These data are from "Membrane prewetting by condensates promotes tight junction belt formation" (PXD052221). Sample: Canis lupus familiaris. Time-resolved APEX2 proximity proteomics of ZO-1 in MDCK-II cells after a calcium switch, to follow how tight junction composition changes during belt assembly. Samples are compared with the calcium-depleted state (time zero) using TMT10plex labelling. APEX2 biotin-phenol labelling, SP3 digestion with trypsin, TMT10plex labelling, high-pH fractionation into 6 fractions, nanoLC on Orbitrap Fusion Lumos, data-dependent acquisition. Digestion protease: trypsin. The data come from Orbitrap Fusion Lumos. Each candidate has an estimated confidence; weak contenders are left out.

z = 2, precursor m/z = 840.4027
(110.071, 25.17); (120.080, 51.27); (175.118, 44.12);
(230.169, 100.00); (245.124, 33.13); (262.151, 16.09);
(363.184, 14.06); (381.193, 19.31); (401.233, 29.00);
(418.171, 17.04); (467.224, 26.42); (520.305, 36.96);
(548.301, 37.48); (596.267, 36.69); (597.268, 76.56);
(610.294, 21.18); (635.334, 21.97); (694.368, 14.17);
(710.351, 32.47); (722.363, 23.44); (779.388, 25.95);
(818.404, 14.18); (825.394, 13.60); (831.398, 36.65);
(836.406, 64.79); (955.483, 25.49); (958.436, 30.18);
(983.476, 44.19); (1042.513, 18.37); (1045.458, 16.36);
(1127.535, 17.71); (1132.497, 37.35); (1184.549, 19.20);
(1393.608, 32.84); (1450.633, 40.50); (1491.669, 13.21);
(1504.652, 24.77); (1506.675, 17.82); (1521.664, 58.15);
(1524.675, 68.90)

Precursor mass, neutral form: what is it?
1678.791 Da [(m/z − 1.00728) × 2].

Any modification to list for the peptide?
Yes. Modification(s): a TMT 6/10/11-plex tag on the N-terminus.

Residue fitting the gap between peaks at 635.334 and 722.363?
Here the gap is 87.029, a match for serine (S) with its residue mass of 87.032.

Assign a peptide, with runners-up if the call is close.
[TMT6plex]-GGGFSSGGFSGGSFSR (confidence 99%)

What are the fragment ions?
230.169	intact tag
836.406	b8
120.080	imm(F)
983.476	b9
175.118	y1
548.301	b4
1132.497	y12
520.305	a4
831.398	prec-H2O++
245.124	y2-NH3
1393.608	y15
958.436	y10
401.233	b3
779.388	b7
955.483	a9
722.363	b6
635.334	b5
610.294	y6
1184.549	b12
1127.535	b11
1045.458	y11
262.151	y2
818.404	b8-H2O
694.368	a6

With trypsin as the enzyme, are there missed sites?
It has none.

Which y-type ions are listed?
y1, y2, y6, y10, y11, y12 and y15.

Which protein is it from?
Keratin, type I cytoskeletal 10 (KRT10, Q6EIZ0), residues 38 to 53; it is shared, with other genes numbering 1.